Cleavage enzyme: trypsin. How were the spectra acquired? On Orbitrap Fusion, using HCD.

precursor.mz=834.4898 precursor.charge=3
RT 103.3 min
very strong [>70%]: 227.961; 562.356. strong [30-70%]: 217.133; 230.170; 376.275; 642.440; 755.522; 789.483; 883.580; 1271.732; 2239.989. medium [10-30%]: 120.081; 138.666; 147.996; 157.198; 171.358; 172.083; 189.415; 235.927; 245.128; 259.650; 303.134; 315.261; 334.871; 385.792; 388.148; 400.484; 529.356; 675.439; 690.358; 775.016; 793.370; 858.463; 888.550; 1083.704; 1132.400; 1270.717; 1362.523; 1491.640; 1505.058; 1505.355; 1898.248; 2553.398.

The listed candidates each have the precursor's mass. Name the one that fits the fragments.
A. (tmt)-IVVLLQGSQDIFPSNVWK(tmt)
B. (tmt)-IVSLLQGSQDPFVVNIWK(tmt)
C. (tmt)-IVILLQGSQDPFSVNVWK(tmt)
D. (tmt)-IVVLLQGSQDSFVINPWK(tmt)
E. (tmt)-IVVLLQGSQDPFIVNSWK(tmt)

Answer: B
Count of matched b and y ions: 2 for A, 10 for B, 2 for C, 2 for D and 2 for E.

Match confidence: 0.99
Fragment annotation: 120.081 is imm(F), 230.170 is intact tag, 315.261 is a1, 376.275 is y1, 388.148 is int(GSQD), 529.356 is b3, 562.356 is y2, 642.440 is b4, 675.439 is y3, 755.522 is b5, 789.483 is y4, 883.580 is b6, 888.550 is y5, 1270.717 is b10